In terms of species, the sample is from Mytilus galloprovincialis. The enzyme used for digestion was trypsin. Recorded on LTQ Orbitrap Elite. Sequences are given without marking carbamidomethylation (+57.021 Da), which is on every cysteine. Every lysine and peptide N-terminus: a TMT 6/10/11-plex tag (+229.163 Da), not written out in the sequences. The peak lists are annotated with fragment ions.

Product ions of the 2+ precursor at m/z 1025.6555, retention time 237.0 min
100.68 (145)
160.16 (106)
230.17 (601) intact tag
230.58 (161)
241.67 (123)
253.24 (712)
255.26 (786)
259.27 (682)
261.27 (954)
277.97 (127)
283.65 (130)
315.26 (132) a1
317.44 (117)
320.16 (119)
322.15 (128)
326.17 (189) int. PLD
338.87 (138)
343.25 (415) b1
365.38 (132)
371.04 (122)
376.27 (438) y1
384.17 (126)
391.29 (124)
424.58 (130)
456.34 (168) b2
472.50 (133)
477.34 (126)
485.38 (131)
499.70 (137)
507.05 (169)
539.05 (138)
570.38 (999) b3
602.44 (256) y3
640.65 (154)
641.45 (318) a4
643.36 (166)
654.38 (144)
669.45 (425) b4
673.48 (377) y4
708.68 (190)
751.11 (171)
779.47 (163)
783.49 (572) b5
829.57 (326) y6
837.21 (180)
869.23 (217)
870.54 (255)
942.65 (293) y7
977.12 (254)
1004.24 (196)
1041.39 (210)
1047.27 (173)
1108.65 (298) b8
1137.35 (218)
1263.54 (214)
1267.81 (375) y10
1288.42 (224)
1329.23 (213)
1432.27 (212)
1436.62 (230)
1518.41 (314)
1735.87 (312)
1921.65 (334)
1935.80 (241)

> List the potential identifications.
LLNVNPLDLGVALIK
Estimated confidence: 99%
Close rivals: -

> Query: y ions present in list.
y1, y3, y4, y6, y7 and y10.

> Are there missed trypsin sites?
No missed cleavages.

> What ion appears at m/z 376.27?
m/z 376.27 corresponds to y1, i.e. the last residue (K), charge 1+.

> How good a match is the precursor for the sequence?
Calculated m/z: 1025.6556; error: -0.1 ppm.